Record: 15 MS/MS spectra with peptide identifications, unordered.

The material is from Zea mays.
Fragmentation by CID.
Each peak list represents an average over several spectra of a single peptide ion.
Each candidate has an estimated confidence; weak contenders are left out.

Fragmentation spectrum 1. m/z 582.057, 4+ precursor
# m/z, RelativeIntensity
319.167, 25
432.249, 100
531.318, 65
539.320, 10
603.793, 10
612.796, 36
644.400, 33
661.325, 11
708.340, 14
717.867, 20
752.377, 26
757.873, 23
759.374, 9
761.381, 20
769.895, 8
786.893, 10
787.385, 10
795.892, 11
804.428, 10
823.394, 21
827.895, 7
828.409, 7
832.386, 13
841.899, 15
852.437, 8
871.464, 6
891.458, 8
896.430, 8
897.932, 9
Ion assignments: 319.167 y_3, 432.249 y_4, 531.318 y_5, 644.400 y_6, 804.428 y_7, 891.458 y_8, 871.464 b_7, 612.796 b_10++, 661.325 b_11++, 717.867 b_12++, 761.381 b_13++, 897.932 b_15++, 603.793 b_10-H2O++, 752.377 b_13-H2O++, 832.386 b_14-H2O++
Leading candidate: EKLC[Carbamidomethyl]QVIHDTPLSC[Carbamidomethyl]LVIGSR, strong
Intensity explained: 71%

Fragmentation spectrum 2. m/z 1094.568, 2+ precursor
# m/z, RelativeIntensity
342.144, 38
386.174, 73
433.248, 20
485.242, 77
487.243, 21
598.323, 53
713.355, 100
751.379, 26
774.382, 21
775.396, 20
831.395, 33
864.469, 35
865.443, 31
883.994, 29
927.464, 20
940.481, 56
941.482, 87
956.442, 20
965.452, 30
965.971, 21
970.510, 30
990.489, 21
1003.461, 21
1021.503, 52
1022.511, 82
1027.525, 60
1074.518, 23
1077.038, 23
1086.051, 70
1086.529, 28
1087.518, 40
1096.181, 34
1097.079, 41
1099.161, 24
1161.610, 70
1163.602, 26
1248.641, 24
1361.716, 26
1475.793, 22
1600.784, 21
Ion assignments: 751.379 y_6, 864.469 y_7, 1161.610 y_10, 1248.641 y_11, 1361.716 y_12, 1475.793 y_13, 970.510 y_17++, 386.174 b_3, 485.242 b_4, 598.323 b_5, 713.355 b_6, 940.481 b_8, 1027.525 b_9, 1600.784 b_14, 865.443 b_15++, 1021.503 b_18++, 956.442 b_17-NH3++, 1086.051 precursor-NH3++
Leading candidate: FTHVLN[Deamidated]NLSPAELYEQAIK, very strong
Intensity explained: 55%

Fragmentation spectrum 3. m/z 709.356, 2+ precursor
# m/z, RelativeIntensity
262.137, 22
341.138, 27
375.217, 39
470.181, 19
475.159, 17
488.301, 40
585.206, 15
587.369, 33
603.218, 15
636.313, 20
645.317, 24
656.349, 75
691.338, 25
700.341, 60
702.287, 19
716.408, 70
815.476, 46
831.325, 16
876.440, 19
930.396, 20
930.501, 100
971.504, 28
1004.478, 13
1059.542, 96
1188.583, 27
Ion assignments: 262.137 y_2, 375.217 y_3, 488.301 y_4, 587.369 y_5, 716.408 y_6, 815.476 y_7, 930.501 y_8, 1059.542 y_9, 1188.583 y_10, 645.317 y_11++, 603.218 b_6, 702.287 b_7, 831.325 b_8, 930.396 b_9, 636.313 y_11-H2O++, 341.138 b_4-H2O, 470.181 b_5-H2O, 585.206 b_6-H2O, 700.341 precursor-H2O++, 475.159 int(TEED)
Leading candidate: GATEEDVEVILDK, very strong
Intensity explained: 82%

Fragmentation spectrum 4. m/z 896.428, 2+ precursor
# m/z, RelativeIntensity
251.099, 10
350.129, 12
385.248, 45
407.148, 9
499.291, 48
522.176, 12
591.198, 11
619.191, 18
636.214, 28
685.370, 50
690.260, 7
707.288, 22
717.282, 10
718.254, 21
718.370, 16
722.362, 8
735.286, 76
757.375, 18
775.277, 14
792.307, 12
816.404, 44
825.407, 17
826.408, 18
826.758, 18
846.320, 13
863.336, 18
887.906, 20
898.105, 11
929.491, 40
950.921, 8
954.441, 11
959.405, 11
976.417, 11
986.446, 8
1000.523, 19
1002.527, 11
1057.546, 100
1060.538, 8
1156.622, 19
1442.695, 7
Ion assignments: 385.248 y_3, 499.291 y_4, 685.370 y_5, 816.404 y_6, 929.491 y_7, 1000.523 y_8, 1057.546 y_9, 1156.622 y_10, 1442.695 y_13, 757.375 y_14++, 350.129 b_3, 407.148 b_4, 522.176 b_5, 636.214 b_6, 735.286 b_7, 792.307 b_8, 863.336 b_9, 976.417 b_10, 619.191 b_6-NH3, 717.282 b_7-H2O, 718.254 b_7-NH3, 775.277 b_8-NH3, 846.320 b_9-NH3, 959.405 b_10-NH3, 251.099 a_2, 707.288 a_7, 887.906 precursor-NH3++
Leading candidate: DYAGDNVGALMWNPLR, very strong
Intensity explained: 82%

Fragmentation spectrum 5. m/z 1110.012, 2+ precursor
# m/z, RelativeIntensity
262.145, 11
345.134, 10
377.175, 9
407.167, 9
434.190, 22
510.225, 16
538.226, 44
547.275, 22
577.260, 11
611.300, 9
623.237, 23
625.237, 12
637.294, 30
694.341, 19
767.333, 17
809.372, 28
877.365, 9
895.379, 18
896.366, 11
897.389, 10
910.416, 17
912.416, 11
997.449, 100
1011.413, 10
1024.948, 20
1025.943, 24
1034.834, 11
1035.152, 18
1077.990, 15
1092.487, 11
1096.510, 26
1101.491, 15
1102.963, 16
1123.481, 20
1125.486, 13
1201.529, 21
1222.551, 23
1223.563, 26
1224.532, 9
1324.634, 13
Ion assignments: 262.145 y_2, 377.175 y_3, 434.190 y_4, 547.275 y_5, 694.341 y_6, 809.372 y_7, 910.416 y_8, 997.449 y_9, 1096.510 y_10, 1324.634 y_12, 1024.948 y_18++, 538.226 b_5, 637.294 b_6, 895.379 b_8, 1123.481 b_10, 1222.551 b_11, 877.365 b_8-H2O, 510.225 a_5, 1077.990 precursor-CH4SO++, 1101.491 precursor-NH3++, 1223.563 b_11 isotope
Leading candidate: GIM[Oxidation]GYVEEDLVSTDFLGDSR, very strong
Intensity explained: 66%

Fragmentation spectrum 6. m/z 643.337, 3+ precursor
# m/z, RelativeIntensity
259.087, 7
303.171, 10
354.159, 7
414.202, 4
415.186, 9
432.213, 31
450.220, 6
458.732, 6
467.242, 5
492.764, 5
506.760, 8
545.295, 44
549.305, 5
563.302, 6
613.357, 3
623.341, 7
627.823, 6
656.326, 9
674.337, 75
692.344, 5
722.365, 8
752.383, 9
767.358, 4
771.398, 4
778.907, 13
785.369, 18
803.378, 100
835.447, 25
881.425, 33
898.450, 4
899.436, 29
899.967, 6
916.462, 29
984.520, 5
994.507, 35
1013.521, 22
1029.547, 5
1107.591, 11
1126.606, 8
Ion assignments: 303.171 y_2, 432.213 y_3, 545.295 y_4, 674.337 y_5, 803.378 y_6, 916.462 y_7, 458.732 y_7++, 1029.547 y_8, 722.365 y_11++, 778.907 y_12++, 835.447 y_13++, 899.967 y_14++, 259.087 b_2, 899.436 b_7, 450.220 b_7++, 506.760 b_8++, 563.302 b_9++, 627.823 b_10++, 692.344 b_11++, 414.202 y_3-H2O, 415.186 y_3-NH3, 656.326 y_5-H2O, 785.369 y_6-H2O, 898.450 y_7-H2O, 354.159 b_3-H2O, 467.242 b_4-H2O, 623.341 b_5-H2O, 752.383 b_6-H2O, 881.425 b_7-H2O, 994.507 b_8-H2O, 1107.591 b_9-H2O
Leading candidate: EELLREELLEEIEQR, very strong
Intensity explained: 91%

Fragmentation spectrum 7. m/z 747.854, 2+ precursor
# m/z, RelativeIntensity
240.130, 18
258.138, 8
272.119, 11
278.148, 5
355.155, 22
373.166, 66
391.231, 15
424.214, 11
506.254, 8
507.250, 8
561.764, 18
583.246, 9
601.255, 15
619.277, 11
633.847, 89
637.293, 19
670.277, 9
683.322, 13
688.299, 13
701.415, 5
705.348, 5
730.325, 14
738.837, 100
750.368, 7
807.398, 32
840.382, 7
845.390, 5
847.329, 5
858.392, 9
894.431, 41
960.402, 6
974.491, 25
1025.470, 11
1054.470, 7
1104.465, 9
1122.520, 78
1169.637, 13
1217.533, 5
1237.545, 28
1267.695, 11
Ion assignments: 278.148 y_2, 391.231 y_3, 506.254 y_4, 637.293 y_5, 750.368 y_6, 807.398 y_7, 894.431 y_8, 1025.470 y_9, 1122.520 y_10, 561.764 y_10++, 1237.545 y_11, 619.277 y_11++, 683.322 y_12++, 258.138 b_2, 373.166 b_3, 601.255 b_5, 858.392 b_8, 1104.465 b_10, 1217.533 b_11, 240.130 b_2-H2O, 355.155 b_3-H2O, 583.246 b_5-H2O, 670.277 b_6-H2O, 840.382 b_8-H2O, 738.837 precursor-H2O++
Leading candidate: EKDPMSGIMDLMK, very strong
Intensity explained: 71%

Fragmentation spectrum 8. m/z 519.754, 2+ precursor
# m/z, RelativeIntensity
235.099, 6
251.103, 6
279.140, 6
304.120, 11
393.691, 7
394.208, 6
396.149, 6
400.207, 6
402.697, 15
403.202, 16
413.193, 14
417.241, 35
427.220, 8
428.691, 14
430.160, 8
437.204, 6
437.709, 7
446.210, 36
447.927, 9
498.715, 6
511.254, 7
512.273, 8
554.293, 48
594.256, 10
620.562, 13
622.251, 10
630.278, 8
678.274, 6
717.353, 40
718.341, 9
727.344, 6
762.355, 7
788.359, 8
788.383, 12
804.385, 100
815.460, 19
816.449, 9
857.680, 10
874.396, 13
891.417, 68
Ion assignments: 417.241 y_3, 554.293 y_4, 717.353 y_5, 804.385 y_6, 402.697 y_6++, 891.417 y_7, 446.210 y_7++, 622.251 b_5, 400.207 y_3-NH3, 393.691 y_6-H2O++, 874.396 y_7-NH3, 437.204 y_7-H2O++, 304.120 b_3-H2O, 594.256 a_5, 251.103 int(SY), 430.160 int(YHE)
Leading candidate: FSSYHELR, very strong
Intensity explained: 65%

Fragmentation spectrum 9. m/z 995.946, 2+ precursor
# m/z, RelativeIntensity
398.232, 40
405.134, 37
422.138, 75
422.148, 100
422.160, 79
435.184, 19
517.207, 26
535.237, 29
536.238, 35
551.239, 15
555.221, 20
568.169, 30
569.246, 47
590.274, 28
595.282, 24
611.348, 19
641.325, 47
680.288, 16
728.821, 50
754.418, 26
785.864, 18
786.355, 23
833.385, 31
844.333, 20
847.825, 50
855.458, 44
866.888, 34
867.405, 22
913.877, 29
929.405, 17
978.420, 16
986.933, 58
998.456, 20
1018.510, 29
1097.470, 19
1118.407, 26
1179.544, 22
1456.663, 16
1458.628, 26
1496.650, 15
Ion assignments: 641.325 y_5, 754.418 y_6, 855.458 y_7, 1018.510 y_8, 1456.663 y_11, 728.821 y_11++, 866.888 y_13++, 422.160 b_3, 535.237 b_4, 844.333 b_13++, 517.207 b_4-H2O, 680.288 b_5-H2O, 1118.407 b_8-H2O, 986.933 precursor-H2O++, 569.246 int(EYLY)
Leading candidate: EEYLYDC[Carbamidomethyl]YTLSHIER, very strong
Intensity explained: 42%

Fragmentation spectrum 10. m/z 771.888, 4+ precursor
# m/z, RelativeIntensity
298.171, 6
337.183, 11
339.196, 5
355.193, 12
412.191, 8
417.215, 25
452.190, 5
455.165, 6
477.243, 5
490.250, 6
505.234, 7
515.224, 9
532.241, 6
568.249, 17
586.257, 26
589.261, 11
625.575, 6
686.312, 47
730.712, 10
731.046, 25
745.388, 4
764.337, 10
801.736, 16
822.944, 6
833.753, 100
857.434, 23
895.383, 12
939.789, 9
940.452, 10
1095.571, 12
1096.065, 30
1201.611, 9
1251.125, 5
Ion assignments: 417.215 y_5, 532.241 y_6, 589.261 y_7, 686.312 y_8, 412.191 y_9++, 505.234 y_11++, 822.944 y_17++, 1095.571 y_22++, 730.712 y_22+++, 1201.611 y_24++, 833.753 y_25+++, 857.434 y_26+++, 939.789 y_28+++, 355.193 b_4, 515.224 b_5, 586.257 b_6, 895.383 b_9, 337.183 b_4-H2O, 568.249 b_6-H2O, 298.171 int(PLS), 731.046 y_22+++ isotope, 1096.065 y_22++ isotope
Leading candidate: GPLSC[Carbamidomethyl]APPDPAVYDRPVIGIVSHPGDGAGGR, strong
Intensity explained: 84%

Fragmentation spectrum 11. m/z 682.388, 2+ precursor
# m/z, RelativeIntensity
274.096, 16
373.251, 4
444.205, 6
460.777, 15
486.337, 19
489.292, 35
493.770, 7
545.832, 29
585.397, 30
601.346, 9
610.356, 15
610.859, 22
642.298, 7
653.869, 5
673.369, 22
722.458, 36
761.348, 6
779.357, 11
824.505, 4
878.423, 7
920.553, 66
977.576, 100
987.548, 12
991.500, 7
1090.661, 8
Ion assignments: 373.251 y_3, 486.337 y_4, 585.397 y_5, 722.458 y_6, 920.553 y_8, 460.777 y_8++, 977.576 y_9, 489.292 y_9++, 1090.661 y_10, 545.832 y_10++, 610.356 y_11++, 653.869 y_12++, 274.096 b_3, 444.205 b_5, 642.298 b_7, 779.357 b_8, 878.423 b_9, 991.500 b_10, 601.346 y_11-H2O++, 761.348 b_8-H2O, 673.369 precursor-H2O++, 610.859 y_11++ isotope
Leading candidate: GSELGPTHVLVVR, very strong
Intensity explained: 95%

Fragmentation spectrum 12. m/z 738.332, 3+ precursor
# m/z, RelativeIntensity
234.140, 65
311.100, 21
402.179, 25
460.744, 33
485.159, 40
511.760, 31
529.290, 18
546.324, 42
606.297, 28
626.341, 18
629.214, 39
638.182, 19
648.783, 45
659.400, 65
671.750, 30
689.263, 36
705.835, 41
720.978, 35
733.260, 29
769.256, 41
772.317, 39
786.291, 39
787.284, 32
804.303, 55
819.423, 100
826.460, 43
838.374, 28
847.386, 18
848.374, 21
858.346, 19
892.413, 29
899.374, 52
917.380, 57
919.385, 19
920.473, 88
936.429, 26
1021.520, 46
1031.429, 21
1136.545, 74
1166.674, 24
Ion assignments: 234.140 y_2, 546.324 y_5, 659.400 y_6, 819.423 y_7, 920.473 y_8, 460.744 y_8++, 1021.520 y_9, 1136.545 y_10, 648.783 y_11++, 733.260 b_9, 804.303 b_10, 917.380 b_11, 529.290 y_5-NH3, 847.386 y_16-H2O++, 485.159 b_6-NH3, 629.214 b_8-NH3, 786.291 b_10-H2O, 787.284 b_10-NH3, 899.374 b_11-H2O, 402.179 int(C[Carbamidomethyl]LQ)
Leading candidate: GSDGNAGSSALC[Carbamidomethyl]DTTC[Carbamidomethyl]LQALSK, strong
Intensity explained: 63%

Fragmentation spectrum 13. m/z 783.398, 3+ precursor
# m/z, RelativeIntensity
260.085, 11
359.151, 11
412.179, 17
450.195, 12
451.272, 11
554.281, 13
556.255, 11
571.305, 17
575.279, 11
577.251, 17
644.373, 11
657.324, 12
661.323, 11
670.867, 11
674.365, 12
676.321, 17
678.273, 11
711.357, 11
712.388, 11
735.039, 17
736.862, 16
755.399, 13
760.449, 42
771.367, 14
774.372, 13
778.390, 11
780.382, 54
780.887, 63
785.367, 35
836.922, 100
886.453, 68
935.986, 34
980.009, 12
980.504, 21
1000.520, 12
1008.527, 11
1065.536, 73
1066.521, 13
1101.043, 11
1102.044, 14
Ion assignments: 760.449 y_8, 736.862 y_14++, 780.382 y_15++, 836.922 y_16++, 886.453 y_17++, 935.986 y_18++, 1065.536 y_21++, 1101.043 y_22++, 577.251 b_6, 676.321 b_7, 771.367 y_15-H2O++, 260.085 int(N[Deamidated]GS), 359.151 int(N[Deamidated]GSV), 780.887 y_15++ isotope
Leading candidate: FAN[Deamidated]GSVVISMEDTHVLSTVAAAK, strong
Intensity explained: 60%

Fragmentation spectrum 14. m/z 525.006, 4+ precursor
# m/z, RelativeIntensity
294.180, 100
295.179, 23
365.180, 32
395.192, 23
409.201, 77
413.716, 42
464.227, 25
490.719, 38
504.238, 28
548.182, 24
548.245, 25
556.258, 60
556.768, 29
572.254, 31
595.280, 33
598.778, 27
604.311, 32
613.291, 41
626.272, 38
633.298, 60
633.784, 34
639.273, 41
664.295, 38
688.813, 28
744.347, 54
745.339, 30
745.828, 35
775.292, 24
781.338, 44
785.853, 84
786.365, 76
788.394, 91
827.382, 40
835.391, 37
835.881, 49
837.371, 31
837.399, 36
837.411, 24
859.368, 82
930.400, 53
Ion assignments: 294.180 y_2, 409.201 y_3, 572.254 y_4, 744.347 y_6, 859.368 y_7, 930.400 y_8, 626.272 y_11++, 785.853 y_13++, 835.391 y_14++, 595.280 y_15+++, 835.881 b_15-H2O++, 295.179 y_2 isotope, 745.339 y_6 isotope, 786.365 y_13++ isotope
Leading candidate: EIANVYRPSHADATYDFK, very strong
Intensity explained: 45%

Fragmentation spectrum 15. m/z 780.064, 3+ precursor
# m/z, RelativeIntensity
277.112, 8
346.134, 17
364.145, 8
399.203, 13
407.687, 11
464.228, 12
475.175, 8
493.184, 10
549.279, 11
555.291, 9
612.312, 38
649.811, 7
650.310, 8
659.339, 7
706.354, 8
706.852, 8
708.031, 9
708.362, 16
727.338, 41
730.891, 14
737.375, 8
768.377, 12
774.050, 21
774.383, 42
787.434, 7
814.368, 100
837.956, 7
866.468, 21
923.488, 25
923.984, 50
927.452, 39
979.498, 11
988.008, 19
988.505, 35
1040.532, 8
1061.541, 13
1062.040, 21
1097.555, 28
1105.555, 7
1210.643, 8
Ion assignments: 399.203 y_3, 555.291 y_5, 612.312 y_6, 727.338 y_7, 814.368 y_8, 407.687 y_8++, 927.452 y_9, 464.228 y_9++, 1040.532 y_10, 1097.555 y_11, 549.279 y_11++, 1210.643 y_12, 730.891 y_14++, 787.434 y_15++, 837.956 y_16++, 866.468 y_17++, 923.488 y_18++, 988.008 y_19++, 1061.541 y_20++, 708.031 y_20+++, 364.145 b_3, 493.184 b_4, 649.811 b_12++, 706.354 b_13++, 979.498 y_19-NH3++, 346.134 b_3-H2O, 475.175 b_4-H2O, 774.050 precursor-H2O+++, 774.383 precursor-NH3+++, 277.112 int(FE), 650.310 b_12++ isotope, 706.852 b_13++ isotope, 708.362 y_20+++ isotope, 923.984 y_18++ isotope, 988.505 y_19++ isotope, 1062.040 y_20++ isotope
Leading candidate: ESFENGTLHLIGLLSDGGVHSR, very strong
Intensity explained: 95%